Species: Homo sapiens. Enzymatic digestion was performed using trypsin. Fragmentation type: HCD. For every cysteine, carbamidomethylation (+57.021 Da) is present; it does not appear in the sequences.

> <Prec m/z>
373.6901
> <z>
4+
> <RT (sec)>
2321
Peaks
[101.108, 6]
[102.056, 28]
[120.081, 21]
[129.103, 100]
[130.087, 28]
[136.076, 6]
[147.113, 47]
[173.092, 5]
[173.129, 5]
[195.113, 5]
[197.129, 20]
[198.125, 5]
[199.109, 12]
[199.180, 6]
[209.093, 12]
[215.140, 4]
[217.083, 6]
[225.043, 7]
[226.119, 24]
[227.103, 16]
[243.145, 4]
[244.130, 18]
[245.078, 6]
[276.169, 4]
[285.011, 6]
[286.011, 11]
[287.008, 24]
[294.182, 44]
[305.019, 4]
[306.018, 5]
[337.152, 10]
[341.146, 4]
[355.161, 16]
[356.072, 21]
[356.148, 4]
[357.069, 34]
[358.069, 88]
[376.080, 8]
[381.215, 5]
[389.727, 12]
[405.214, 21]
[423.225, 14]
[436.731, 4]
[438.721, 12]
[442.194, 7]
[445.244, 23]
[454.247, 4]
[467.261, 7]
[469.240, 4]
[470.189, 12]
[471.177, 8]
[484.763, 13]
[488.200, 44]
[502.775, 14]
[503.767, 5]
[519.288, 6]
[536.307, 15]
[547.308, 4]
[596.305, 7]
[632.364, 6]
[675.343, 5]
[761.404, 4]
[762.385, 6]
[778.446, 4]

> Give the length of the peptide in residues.
Length: 12 residues.

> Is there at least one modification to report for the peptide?
No, there is none to report.

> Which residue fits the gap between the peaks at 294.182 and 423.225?
Gap 129.043: glutamate (E), residue mass 129.043.

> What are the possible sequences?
{"KDEDPENKIEFK": "99%"}

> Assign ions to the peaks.
- 101.108: a1
- 102.056: immonium E
- 120.081: immonium F
- 129.103: y1-H2O
- 130.087: y1-NH3
- 147.113: y1
- 217.083: internal-DE-CO
- 226.119: b2-H2O
- 227.103: b2-NH3
- 243.145: internal-NK
- 244.130: b2
- 245.078: internal-DE
- 276.169: y2-H2O
- 294.182: y2
- 341.146: internal-PEN
- 355.161: b3-H2O
- 356.148: b3-NH3
- 381.215: y6-NH3 2+
- 389.727: y6 2+
- 405.214: y3-H2O
- 423.225: y3
- 445.244: y7-H2O 2+
- 454.247: y7 2+
- 469.240: internal-PENK
- 470.189: b4-H2O
- 471.177: b4-NH3
- 488.200: b4
- 502.775: y8 2+
- 536.307: y4
- 778.446: y6

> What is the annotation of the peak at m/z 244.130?
Peak at m/z 244.130, assigned b2: the first 2 residues (KD), charge 1+.

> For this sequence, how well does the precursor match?
theoretical_mz=373.6886; error=+4.0 ppm.

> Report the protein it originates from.
Protein Red (IK, Q13123), residues 198 to 209.

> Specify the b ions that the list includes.
b2 and b4.